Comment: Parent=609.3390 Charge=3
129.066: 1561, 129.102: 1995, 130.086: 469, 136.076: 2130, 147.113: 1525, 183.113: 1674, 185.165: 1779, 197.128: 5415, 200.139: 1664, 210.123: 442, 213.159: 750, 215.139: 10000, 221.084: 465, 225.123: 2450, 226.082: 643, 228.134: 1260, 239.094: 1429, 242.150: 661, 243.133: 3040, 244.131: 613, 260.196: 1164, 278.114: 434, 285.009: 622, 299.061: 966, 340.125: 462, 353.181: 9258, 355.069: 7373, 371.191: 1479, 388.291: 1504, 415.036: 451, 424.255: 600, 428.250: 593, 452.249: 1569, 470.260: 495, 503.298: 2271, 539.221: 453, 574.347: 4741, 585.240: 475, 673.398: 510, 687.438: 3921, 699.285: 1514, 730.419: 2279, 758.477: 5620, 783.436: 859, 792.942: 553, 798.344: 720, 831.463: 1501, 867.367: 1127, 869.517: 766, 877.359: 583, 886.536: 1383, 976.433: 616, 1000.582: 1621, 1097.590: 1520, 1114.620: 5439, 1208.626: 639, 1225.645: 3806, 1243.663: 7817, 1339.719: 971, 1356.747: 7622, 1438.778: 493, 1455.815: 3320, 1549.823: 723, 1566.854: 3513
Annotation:
m/z 147.113: y1 +K
m/z 260.196: y2 +L
m/z 388.291: y3 +K
m/z 687.438: y6 +LAD
m/z 758.477: y7 +A
m/z 886.536: y8 +Q
m/z 1000.582: y9 +N
m/z 1114.620: y10 +N
m/z 1243.663: y11 +E
m/z 1356.747: y12 +I
m/z 1455.815: y13 +V
m/z 243.133: b2 +EI
m/z 371.191: b3 +Q
m/z 470.260: b4 +V
m/z 129.102: y1-H2O
m/z 130.086: y1-NH3
m/z 1097.590: y10-NH3
m/z 1225.645: y11-H2O
m/z 1339.719: y12-NH3
m/z 1438.778: y13-NH3
m/z 1566.854: y14-NH3
m/z 783.436: y14-H2O++
m/z 225.123: b2-H2O
m/z 353.181: b3-H2O
m/z 452.249: b4-H2O
m/z 215.139: a2
m/z 185.165: internal VI-CO
m/z 200.139: internal QV-CO
m/z 213.159: internal VI
m/z 228.134: internal QV
m/z 242.150: internal IQ
m/z 244.131: internal DK
m/z 428.250: internal LADK
Best candidate: EIQVIENNQALADKLK
How sure: 99%
Other possibilities: none
Modifications: none | Elemental formula: C79H136N22O27 | Theoretical neutral mass: 1824.9945 Da | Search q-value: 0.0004 | Organism: Flavobacterium johnsoniae | Precursor neutral mass: 1824.995 Da

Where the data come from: Organism: Flavobacterium johnsoniae. Protease for the digest: trypsin. Measurements were performed with Q Exactive Plus as the instrument. Note that fragments of known charge are reported as if singly charged.